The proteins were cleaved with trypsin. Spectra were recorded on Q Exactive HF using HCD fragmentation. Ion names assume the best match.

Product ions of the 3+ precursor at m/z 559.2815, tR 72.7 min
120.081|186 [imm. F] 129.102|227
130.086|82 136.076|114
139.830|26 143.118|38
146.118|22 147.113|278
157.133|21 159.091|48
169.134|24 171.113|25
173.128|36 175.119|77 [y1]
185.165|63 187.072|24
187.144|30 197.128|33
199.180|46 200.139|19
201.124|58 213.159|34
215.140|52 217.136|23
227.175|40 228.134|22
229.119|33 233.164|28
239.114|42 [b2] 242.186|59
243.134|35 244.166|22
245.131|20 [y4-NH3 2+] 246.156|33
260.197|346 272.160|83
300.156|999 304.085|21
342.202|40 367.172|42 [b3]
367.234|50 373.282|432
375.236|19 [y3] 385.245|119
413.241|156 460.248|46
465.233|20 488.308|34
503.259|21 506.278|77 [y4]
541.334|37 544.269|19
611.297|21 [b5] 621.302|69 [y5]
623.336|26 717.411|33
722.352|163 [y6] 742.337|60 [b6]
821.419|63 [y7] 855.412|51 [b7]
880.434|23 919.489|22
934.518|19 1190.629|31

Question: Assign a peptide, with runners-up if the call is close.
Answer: THQPFMLVTDMSLR
Match probability: 99%

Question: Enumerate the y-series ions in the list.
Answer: y1, y3, y4, y5, y6 and y7.

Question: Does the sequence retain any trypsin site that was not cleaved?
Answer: Zero missed sites.